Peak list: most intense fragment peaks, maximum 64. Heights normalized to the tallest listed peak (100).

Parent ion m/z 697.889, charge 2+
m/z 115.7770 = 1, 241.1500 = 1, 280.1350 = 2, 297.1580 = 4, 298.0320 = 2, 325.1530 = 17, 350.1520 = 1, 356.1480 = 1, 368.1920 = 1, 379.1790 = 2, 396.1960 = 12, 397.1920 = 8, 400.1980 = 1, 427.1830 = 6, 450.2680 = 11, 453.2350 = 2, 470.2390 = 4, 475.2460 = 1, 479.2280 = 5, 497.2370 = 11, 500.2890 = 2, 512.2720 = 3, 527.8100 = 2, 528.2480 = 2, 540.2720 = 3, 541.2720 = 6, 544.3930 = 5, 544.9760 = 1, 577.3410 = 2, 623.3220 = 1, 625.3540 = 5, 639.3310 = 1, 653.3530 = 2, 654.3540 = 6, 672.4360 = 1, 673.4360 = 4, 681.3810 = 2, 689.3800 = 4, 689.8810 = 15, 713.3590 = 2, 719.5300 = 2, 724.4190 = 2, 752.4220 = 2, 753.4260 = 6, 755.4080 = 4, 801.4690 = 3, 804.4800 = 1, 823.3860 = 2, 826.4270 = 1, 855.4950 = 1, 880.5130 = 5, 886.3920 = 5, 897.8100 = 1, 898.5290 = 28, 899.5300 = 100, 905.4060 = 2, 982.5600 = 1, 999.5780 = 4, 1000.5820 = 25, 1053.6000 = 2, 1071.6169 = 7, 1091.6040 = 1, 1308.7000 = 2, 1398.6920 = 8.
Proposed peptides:
- [-17.0265]-QNVATPEEAILVK, probability 90%
Modifications: cyclisation to pyroglutamate on the N-terminus
Molecular formula: C62H103N15O21
Bonds covered: 5 of 12
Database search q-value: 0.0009
Fragment annotation:
  672.44 y6
  801.47 y7
  898.53 y8
  999.58 y9
  500.29 y9²⁺
  325.15 b3
  396.20 b4
  497.24 b5
  880.51 y8-H2O
  982.56 y9-NH3
  1053.60 y10-NH3
  479.23 b5-H2O
  905.41 b9-H2O
  297.16 a3
  368.19 a4
  689.38 precursor-NH3²⁺
  356.15 PEE internal
  427.18 PEEA internal
  540.27 PEEAI internal
  653.35 PEEAIL internal

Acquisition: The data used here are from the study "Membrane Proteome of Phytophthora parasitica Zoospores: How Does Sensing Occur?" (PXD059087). The origin of the sample is Phytophthora nicotianae. The sample: material: zoospore flagella membrane fraction; time: zoospore stage; medium: V8 liquid medium, then 2% water agar for 7 days, zoospores released in water; extract: membrane-enriched (Mem-PER), SDS-PAGE gel band in-gel tryptic digest. The digestion used trypsin. These spectra were measured on timsTOF Pro.